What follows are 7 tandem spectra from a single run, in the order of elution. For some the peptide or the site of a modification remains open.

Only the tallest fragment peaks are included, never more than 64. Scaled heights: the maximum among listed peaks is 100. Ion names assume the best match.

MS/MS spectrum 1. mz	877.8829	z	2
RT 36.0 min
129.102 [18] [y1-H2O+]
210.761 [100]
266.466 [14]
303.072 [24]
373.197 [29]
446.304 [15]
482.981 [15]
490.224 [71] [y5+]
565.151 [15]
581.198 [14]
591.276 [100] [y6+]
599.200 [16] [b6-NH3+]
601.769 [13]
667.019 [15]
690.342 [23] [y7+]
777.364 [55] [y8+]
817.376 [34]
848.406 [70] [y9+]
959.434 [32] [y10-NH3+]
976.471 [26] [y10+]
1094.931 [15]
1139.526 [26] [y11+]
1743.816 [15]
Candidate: N(deam)GSNQNYQASVTGGNDK
Confidence: 75%
Could also be: NGSN(deam)QNYQASVTGGNDK (prob. 10%); another sequence or form (prob. 15%)

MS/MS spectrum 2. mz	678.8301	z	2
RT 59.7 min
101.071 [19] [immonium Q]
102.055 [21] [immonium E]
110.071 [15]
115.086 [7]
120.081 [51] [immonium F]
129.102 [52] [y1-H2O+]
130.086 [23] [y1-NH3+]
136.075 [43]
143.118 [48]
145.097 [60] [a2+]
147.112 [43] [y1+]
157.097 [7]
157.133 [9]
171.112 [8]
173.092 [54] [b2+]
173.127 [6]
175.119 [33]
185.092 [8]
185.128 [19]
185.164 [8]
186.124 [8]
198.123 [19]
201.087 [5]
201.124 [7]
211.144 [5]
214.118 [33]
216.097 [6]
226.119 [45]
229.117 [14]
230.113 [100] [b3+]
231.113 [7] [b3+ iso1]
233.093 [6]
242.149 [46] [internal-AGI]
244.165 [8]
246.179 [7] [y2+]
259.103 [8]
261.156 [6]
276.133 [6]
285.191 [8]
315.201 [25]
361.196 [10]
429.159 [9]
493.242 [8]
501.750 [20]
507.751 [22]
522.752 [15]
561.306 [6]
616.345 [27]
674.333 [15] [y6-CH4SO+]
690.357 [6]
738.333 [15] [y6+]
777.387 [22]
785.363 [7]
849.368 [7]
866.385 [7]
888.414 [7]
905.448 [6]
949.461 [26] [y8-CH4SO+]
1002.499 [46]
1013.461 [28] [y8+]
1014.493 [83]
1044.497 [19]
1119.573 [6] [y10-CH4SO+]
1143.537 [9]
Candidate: TAGIFQTM(ox)DEVK isolated at M+1
Confidence: 99%

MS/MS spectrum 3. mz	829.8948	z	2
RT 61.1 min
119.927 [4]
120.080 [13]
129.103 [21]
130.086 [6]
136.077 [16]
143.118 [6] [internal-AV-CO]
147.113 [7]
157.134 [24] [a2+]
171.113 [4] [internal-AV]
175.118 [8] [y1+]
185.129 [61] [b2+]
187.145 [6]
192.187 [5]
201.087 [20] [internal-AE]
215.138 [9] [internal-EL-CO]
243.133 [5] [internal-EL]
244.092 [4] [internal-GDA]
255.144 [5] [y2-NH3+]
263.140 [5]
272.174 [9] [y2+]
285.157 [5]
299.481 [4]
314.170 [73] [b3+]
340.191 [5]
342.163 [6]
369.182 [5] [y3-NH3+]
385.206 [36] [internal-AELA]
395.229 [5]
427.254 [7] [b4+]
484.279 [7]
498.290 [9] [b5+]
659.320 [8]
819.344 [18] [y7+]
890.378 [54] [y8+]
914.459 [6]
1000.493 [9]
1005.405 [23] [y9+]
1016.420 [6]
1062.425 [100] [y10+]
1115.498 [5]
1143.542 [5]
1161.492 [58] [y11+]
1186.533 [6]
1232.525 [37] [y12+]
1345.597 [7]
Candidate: IAELAVGDAC(cam)TGS(fo)NPR
Confidence: 55%
Could also be: IAELAVGDAC(cam)T(fo)GSNPR (prob. 35%)

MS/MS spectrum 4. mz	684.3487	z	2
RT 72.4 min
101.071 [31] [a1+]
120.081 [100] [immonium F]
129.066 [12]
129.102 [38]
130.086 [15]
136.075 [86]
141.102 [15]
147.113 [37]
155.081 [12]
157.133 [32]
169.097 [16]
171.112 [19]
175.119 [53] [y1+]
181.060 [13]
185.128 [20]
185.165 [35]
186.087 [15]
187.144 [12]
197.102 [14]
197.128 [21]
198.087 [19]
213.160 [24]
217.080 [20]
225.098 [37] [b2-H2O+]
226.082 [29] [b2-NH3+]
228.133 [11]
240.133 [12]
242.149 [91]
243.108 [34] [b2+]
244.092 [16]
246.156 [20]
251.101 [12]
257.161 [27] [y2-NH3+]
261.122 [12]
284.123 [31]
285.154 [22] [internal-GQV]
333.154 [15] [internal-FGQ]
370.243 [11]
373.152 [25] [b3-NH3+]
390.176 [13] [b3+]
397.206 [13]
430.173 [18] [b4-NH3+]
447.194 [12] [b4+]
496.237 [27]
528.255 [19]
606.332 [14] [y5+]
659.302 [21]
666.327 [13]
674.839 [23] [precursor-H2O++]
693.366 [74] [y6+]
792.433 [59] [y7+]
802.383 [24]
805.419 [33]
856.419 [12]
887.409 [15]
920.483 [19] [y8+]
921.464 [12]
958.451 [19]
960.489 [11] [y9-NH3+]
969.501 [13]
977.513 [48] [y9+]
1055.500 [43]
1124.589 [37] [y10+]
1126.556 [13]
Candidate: QNFGQVSNAFVR isolated at M+1
Confidence: 99%

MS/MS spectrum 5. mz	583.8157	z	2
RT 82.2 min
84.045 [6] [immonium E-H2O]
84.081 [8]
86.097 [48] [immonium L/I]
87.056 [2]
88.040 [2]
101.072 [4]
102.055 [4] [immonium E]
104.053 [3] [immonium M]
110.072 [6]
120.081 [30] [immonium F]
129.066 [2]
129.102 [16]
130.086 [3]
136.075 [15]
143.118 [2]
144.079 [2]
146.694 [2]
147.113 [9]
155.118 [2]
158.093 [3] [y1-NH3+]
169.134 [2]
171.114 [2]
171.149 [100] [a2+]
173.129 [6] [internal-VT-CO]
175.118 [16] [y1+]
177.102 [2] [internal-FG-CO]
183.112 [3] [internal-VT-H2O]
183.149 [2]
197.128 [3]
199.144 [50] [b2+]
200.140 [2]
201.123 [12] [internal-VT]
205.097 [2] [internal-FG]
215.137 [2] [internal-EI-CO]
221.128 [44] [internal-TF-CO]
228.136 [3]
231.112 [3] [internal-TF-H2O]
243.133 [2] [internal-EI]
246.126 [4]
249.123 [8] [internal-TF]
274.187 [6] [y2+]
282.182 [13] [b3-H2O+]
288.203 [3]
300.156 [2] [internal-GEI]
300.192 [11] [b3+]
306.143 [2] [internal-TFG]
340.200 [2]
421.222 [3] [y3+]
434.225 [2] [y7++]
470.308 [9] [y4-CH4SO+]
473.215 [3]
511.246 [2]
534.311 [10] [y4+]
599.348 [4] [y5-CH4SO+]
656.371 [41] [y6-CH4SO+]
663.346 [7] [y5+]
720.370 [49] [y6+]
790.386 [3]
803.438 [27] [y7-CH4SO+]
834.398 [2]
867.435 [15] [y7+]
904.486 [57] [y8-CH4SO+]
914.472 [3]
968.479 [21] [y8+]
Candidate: VVTFGEIM(ox)VR
Confidence: 65%
Could also be: VVTFGEVM(ox)LR (prob. 35%)

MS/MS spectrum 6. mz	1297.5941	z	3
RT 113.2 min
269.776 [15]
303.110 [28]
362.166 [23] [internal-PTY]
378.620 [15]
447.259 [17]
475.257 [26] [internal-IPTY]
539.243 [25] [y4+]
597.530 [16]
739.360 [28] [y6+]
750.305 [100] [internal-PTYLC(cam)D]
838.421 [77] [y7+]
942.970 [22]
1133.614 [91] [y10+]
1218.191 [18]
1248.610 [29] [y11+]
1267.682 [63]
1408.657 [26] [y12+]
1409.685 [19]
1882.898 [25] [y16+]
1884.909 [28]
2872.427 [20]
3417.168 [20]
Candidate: GEEPEVNDTESYDNGTGVIPTYLC(cam)DPVVVTVDNYK isolated at M+2
Confidence: 55%
Could also be: another sequence or form (prob. 45%)

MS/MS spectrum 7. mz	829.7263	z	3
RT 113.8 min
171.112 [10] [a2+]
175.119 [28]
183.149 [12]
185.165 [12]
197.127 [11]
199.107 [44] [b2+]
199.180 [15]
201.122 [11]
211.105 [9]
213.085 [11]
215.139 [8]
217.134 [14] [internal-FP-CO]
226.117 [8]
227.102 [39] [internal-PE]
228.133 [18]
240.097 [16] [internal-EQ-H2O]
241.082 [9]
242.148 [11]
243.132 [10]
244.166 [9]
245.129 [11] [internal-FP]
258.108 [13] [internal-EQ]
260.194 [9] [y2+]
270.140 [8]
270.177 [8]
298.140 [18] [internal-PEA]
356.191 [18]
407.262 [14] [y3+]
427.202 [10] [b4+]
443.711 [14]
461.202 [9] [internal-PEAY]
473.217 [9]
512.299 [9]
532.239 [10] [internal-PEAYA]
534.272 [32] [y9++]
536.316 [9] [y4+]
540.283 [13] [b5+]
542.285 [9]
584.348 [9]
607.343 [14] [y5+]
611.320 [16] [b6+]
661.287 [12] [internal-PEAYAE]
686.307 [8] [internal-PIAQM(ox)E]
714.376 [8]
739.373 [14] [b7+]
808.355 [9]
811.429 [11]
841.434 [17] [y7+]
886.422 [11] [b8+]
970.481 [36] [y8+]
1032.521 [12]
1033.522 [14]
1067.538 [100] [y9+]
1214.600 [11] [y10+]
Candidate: TPMPIAQM(ox)EQEFPEAYAEFLK isolated at M+1
Confidence: 99%

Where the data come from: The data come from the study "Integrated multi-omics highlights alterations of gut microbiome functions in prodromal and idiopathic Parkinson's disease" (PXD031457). Fecal proteins reduced (DTT), alkylated (iodoacetamide), SP3 bead clean-up, trypsin digestion, two peptide elution fractions; nanoLC on Acclaim PepMap C18 coupled via TriVersa NanoMate to Q Exactive HF, full MS 350-1550 m/z at 120,000 resolution, label-free. The sample: organism: human gut metagenome; material: feces. Digestion of the proteins employed trypsin. Instrument of acquisition: Q Exactive HF.